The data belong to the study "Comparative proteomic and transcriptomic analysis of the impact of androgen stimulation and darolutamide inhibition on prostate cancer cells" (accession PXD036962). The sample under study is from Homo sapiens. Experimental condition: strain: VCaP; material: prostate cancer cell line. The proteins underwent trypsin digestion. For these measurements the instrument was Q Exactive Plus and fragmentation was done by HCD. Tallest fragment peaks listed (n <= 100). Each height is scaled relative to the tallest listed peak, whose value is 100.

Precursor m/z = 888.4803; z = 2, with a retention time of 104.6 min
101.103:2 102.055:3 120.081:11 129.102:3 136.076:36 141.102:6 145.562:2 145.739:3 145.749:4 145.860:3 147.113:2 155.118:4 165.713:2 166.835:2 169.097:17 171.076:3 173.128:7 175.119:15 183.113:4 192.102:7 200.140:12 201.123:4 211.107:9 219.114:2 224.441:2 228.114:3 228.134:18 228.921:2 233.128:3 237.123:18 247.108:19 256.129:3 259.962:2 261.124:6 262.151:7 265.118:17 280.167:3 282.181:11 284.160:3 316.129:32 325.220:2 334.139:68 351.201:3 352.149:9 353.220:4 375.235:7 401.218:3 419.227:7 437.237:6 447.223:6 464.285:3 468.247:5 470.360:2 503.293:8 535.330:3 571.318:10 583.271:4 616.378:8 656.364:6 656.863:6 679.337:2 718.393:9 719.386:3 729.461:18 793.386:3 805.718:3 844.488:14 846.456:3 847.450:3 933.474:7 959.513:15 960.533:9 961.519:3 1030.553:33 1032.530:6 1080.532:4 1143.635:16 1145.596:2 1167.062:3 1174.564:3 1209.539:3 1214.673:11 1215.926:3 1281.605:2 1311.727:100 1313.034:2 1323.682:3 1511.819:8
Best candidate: YTSLPALADDILQLSR (99%)
Elemental formula: C79H130N20O26 | Calculated mass: 1774.9465 Da | Mass error: -0.3 ppm | Intensity explained: 64% | Cleavages seen: 14 of 15 | Protein: Mitoguardin 2 (MIGA2, Q7L4E1) | Species: Homo sapiens | Neutral mass: 1774.946 Da
Fragment ions: 1311.727 y12 | 334.139 b3-H2O | 136.076 imm(Y) | 1030.553 y9 | 247.108 b2-H2O | 729.461 y6 | 237.123 a2 | 265.118 b2 | 169.097 int(PA) | 1143.635 y10 | 959.513 y8 | 175.119 y1 | 844.488 y7 | 282.181 int(LPA) | 1214.673 y11 | 352.149 b3 | 616.378 y5 | 503.293 y4 | 173.128 int(SL-CO) | 262.151 y2 | 375.235 y3 | 141.102 int(PA-CO) | 656.863 y12++ iso1 | 656.364 y12++ | 447.223 b4-H2O | 468.247 int(PALAD) | 583.271 int(PALADD) | 183.113 int(SL-H2O) | 353.220 int(PALA) | 201.123 int(SL)